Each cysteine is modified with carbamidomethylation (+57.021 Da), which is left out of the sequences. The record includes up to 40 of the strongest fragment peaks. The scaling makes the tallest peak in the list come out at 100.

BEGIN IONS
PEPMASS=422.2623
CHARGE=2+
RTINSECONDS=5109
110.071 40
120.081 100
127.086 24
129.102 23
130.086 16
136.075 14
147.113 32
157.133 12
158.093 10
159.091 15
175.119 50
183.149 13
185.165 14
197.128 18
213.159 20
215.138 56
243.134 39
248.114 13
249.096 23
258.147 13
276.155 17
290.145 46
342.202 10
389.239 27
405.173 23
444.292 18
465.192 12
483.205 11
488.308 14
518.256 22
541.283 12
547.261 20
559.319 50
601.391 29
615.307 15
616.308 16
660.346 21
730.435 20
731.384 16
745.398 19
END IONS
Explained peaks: 129.10 is y(1)-H2O, 130.09 is y(1)-NH3, 147.11 is y(1), 215.14 is a(2), 243.13 is b(2), 258.15 is y(2)-H2O, 276.16 is y(2), 342.20 is ELV internal, 389.24 is y(3), 488.31 is y(4), 601.39 is y(5), 730.44 is y(6)
Matches:
  LELVLEK, probable
  LELVIEK, unlikely
The sequence fits with Ile and with Leu.
Mods: none | Explained intensity: 31% | Measured neutral mass: 842.510 Da | Residues the ladder does not order: none

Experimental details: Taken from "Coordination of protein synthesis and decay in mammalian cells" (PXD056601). organism=Mus musculus. Protease for the digest: trypsin. Fragment spectra were generated by HCD and measured on Orbitrap Exploris 480.